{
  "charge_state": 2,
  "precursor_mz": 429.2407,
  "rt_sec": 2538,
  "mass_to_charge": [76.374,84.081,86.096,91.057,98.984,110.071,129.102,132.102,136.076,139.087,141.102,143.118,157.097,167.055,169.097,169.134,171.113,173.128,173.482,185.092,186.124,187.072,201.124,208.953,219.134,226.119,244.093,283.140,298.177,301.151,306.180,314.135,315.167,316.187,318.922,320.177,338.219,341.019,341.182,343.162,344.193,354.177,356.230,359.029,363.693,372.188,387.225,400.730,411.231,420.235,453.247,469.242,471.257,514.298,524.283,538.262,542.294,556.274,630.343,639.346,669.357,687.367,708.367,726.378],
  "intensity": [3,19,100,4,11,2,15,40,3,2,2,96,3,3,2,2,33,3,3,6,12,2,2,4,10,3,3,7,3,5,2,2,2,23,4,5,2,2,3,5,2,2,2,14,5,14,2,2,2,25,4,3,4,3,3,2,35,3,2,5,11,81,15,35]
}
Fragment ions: 132.102 (y1 +L), 219.134 (y2 +S), 316.187 (y3 +P), 387.225 (y4 +A), 630.343 (y6 +KD), 687.367 (y7 +G), 400.730 (y8(2+) +L), 171.113 (b2 +GL), 356.230 (b4 +GK), 471.257 (b5 +D), 542.294 (b6 +A), 639.346 (b7 +P), 320.177 (b7(2+)), 726.378 (b8 +S), 363.693 (b8(2+)), 201.124 (y2-18), 298.177 (y3-18), 669.357 (y7-18), 338.219 (b4-18), 453.247 (b5-18), 524.283 (b6-18), 708.367 (b8-18), 143.118 (a2), 514.298 (a6), 420.235 (precursor-18(2+)), 141.102 (internal-AP-28), 157.097 (internal-PS-28), 169.097 (internal-AP), 185.092 (internal-PS), 186.124 (internal-GK), 187.072 (internal-DA), 301.151 (internal-GKD), 315.167 (internal-KDA), 372.188 (internal-GKDA), 84.081 (imm(K-17)), 86.096 (imm(L/I))
Best hit: GLGKDAPSL
Probability: 0.99
Modified residues: none; Chemical formula: C37H64N10O13; Monoisotopic mass: 856.4654 Da; Precursor error: +1.6 ppm; Protein match: Condensin complex subunit 2 (NCAPH, Q15003); Location: 182-190; Neutral mass: 856.467 Da; Order not fixed by the main ion series: none

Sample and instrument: organism=Homo sapiens. Experimental condition: run type: fraction series; strain: SK-N-MC expressing HLA-A*02:01; material: cells; health: Ewing sarcoma; treatment: interferon gamma; dose: 100 IU/mL; time: 24 h; extract: HLA class I peptides (bb7.2 immunoprecipitation); fraction: 5. Prep note: protease digestion skipped. Spectra were recorded on Orbitrap Fusion using HCD fragmentation.